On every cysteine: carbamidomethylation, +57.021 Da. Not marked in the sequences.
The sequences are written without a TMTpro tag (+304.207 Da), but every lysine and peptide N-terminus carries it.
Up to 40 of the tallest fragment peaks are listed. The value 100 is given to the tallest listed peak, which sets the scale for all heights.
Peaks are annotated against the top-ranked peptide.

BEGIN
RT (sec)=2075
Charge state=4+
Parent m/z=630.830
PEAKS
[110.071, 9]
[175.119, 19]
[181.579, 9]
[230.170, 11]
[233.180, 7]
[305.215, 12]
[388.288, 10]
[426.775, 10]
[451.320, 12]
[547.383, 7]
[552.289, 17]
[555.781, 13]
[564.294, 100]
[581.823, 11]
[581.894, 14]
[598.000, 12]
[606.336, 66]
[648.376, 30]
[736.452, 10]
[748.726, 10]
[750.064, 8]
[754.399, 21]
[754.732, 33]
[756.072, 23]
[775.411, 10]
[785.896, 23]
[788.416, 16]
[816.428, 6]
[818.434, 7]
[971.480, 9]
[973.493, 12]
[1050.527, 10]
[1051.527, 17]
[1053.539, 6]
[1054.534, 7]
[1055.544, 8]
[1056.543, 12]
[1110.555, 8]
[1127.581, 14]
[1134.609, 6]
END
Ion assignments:
- y10-H3PO4++, 564.294
- p-H3PO4++++, 606.336
- b6++, 648.376
- y14-H3PO4++, 785.896
- y1, 175.119
- y5-H3PO4, 552.289
- y10-H3PO4, 1127.581
- whole tag, 305.215
- b2++, 426.775
- imm(H), 110.071
Peptide call: KDTNIDHGQPRPPS(ph)NR [90%]
Calculated mass: 2519.2891 Da; Bond coverage: 3 of 15; Organism: Homo sapiens; Precursor neutral mass: 2519.291 Da; Order not fixed by the main ion series: K1-D2, T3-D6, H7-N15

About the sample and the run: Origin (species): Homo sapiens. Conditions of this sample: material: cortical organoids. enzyme=trypsin. Data were collected with HCD fragmentation on Orbitrap Fusion Lumos.